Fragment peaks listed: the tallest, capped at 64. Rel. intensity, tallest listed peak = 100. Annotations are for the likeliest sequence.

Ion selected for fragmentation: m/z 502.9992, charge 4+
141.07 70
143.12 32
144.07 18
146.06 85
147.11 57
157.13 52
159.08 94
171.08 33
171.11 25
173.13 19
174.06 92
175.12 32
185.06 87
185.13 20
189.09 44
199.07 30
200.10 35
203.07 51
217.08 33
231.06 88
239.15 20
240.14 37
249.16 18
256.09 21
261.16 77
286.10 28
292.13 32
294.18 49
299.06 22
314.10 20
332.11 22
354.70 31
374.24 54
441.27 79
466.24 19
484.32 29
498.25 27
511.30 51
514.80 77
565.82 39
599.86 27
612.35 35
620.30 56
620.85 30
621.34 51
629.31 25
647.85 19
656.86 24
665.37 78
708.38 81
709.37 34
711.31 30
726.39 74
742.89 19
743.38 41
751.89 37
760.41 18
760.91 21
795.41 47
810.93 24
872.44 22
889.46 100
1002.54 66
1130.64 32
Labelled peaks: 147.11 is y1+ | 261.16 is y2+ | 374.24 is y3+ | 511.30 is y4+ | 612.35 is y5+ | 726.39 is y6+ | 889.46 is y7+ | 1002.54 is y8+ | 1130.64 is y9+ | 565.82 is y9++ | 665.37 is y11++ | 760.41 is y12++ | 810.93 is y13++ | 159.08 is b2+ | 708.38 is y6-H2O+ | 709.37 is y6-NH3+ | 354.70 is y6-H2O++ | 872.44 is y7-NH3+ | 620.85 is y10-H2O++ | 621.34 is y10-NH3++ | 656.86 is y11-NH3++ | 751.89 is y12-NH3++ | 141.07 is b2-H2O+ | 256.09 is b3-H2O+ | 189.09 is int. TD-CO | 199.07 is int. TD-H2O | 200.10 is int. AQ | 203.07 is int. DD-CO | 217.08 is int. TD | 231.06 is int. DD | 292.13 is int. TW[+3.9949] | 314.10 is int. TDD-H2O | 332.11 is int. TDD | 466.24 is int. NTHL | 760.91 is y12++ 13C
ID: GTDDTW[+3.9949]AQKLYNTHLNK
Confidence: probable, 90%
Mods: oxidation to kynurenine on W6
Monoisotopic mass: 2007.9650 Da
Mass error: +1.3 ppm
Bonds covered: 13 of 16
Observed mass: 2007.968 Da

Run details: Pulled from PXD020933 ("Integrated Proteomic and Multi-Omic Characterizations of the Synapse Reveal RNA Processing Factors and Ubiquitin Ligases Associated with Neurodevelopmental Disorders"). The study's record names Homo sapiens and Mus musculus. Experimental condition: material: cortex; genotype: wild type; treatment: immunoprecipitation with anti-CUL3; time: adult; extract: immunoprecipitate. Digested with trypsin. Spectra from Q Exactive, fragmentation method HCD.